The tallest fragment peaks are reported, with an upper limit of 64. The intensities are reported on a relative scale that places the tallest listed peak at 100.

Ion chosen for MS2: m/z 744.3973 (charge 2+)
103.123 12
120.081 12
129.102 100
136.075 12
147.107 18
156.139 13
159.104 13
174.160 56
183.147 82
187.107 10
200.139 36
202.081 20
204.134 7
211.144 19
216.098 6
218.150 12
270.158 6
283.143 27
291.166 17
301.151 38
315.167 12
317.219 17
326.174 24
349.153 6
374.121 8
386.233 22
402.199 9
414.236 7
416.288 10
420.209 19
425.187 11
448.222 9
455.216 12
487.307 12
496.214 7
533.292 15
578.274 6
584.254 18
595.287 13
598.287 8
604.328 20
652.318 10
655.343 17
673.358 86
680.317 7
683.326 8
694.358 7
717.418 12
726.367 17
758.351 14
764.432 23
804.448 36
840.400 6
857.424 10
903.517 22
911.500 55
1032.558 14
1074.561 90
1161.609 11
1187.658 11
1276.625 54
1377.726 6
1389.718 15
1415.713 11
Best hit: VSNIYFNYAVVAK (99%)
Theoretical neutral mass: 1486.7820 Da; Error: -1.3 ppm; Explained intensity: 37%; Bonds covered: 8 of 12; Observed mass: 1486.780 Da
What each peak is: y2 (218.150), y3 (317.219), y4 (416.288), y7 (764.432), y8 (911.500), y9 (1074.561), y10 (1187.658), b2 (187.107), b3 (301.151), b4 (414.236), y1-H2O (129.102), y2-H2O (200.139), b3-H2O (283.143), internal-SNI (315.167), internal-NYA (349.153), internal-NYAV (448.222), F immonium (120.081), Y immonium (136.075)

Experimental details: The peptides result from digestion with trypsin.